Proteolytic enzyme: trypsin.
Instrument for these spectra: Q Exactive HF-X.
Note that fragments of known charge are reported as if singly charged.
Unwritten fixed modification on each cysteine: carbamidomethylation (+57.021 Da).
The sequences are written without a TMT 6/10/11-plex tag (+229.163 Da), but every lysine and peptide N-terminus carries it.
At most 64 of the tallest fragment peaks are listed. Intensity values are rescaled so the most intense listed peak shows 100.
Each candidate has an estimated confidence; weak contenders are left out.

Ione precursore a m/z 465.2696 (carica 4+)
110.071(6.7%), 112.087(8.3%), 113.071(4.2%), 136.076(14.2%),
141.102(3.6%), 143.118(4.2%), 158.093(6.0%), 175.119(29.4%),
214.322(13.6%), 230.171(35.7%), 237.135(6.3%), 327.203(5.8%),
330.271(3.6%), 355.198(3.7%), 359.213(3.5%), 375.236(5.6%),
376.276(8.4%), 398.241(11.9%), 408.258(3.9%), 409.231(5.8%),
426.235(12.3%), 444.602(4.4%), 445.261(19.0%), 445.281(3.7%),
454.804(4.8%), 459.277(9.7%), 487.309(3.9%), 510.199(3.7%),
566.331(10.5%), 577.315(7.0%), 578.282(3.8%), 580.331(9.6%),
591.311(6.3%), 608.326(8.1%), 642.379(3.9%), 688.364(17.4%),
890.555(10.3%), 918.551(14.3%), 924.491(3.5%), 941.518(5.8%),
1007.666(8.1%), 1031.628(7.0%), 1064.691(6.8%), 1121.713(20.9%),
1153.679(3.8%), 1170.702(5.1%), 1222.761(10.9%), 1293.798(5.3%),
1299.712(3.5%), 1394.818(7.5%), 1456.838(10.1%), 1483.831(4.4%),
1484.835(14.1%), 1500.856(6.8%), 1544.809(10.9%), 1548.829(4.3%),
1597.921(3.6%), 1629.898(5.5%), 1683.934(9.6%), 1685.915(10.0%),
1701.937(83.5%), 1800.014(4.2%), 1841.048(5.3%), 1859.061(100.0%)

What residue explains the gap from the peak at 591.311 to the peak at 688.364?
Here the gap is 97.053, a match for proline (P) with its residue mass of 97.053.

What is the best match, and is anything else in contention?
1. ESNKPRPSELSR, 0.99

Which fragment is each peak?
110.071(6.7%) ?, 112.087(8.3%) immonium R-NH3, 113.071(4.2%) ?, 136.076(14.2%) ?,
141.102(3.6%) ?, 143.118(4.2%) ?, 158.093(6.0%) y1-NH3, 175.119(29.4%) y1,
214.322(13.6%) ?, 230.171(35.7%) whole tag, 237.135(6.3%) ?, 327.203(5.8%) ?,
330.271(3.6%) ?, 355.198(3.7%) ?, 359.213(3.5%) b1, 375.236(5.6%) y3,
376.276(8.4%) ?, 398.241(11.9%) ?, 408.258(3.9%) ?, 409.231(5.8%) ?,
426.235(12.3%) ?, 444.602(4.4%) ?, 445.261(19.0%) ?, 445.281(3.7%) ?,
454.804(4.8%) ?, 459.277(9.7%) b4++, 487.309(3.9%) ?, 510.199(3.7%) ?,
566.331(10.5%) ?, 577.315(7.0%) ?, 578.282(3.8%) ?, 580.331(9.6%) ?,
591.311(6.3%) y5, 608.326(8.1%) ?, 642.379(3.9%) ?, 688.364(17.4%) y6,
890.555(10.3%) ?, 918.551(14.3%) ?, 924.491(3.5%) y8-NH3, 941.518(5.8%) y8,
1007.666(8.1%) ?, 1031.628(7.0%) ?, 1064.691(6.8%) ?, 1121.713(20.9%) ?,
1153.679(3.8%) b6-NH3, 1170.702(5.1%) b6, 1222.761(10.9%) ?, 1293.798(5.3%) ?,
1299.712(3.5%) ?, 1394.818(7.5%) y10-H2O, 1456.838(10.1%) ?, 1483.831(4.4%) b9,
1484.835(14.1%) ?, 1500.856(6.8%) ?, 1544.809(10.9%) ?, 1548.829(4.3%) ?,
1597.921(3.6%) ?, 1629.898(5.5%) ?, 1683.934(9.6%) b11, 1685.915(10.0%) ?,
1701.937(83.5%) ?, 1800.014(4.2%) ?, 1841.048(5.3%) ?, 1859.061(100.0%) ?

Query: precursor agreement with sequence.
Expected m/z 465.2691; deviation +1.0 ppm.